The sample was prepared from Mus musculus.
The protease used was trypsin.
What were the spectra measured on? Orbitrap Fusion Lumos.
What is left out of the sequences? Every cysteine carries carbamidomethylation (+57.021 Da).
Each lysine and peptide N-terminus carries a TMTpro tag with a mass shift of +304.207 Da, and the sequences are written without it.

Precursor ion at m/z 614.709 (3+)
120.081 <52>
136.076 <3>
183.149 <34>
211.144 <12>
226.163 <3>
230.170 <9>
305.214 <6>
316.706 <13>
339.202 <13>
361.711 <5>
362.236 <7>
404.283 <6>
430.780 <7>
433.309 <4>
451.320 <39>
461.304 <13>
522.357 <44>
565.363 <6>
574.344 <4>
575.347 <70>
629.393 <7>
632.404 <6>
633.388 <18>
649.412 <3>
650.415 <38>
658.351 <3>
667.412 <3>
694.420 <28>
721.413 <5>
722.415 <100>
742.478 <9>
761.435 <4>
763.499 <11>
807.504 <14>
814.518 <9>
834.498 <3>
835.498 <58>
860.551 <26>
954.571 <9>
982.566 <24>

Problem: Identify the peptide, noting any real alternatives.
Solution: GVNFLFPIQAK
How sure: very high, 99%

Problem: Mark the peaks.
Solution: Imm-F 120.081, PI-28 internal 183.149, PI internal 211.144, y1^2 226.163, whole tag 305.214, PIQ internal 339.202, b1 362.236, y5^2 430.780, a2 433.309, y1 451.320, b2 461.304, y2 522.357, b3 575.347, y3-18 632.404, y3-17 633.388, y3 650.415, a4 694.420, b4 722.415, y4 763.499, a5 807.504, b5 835.498, y5 860.551, a6 954.571, b6 982.566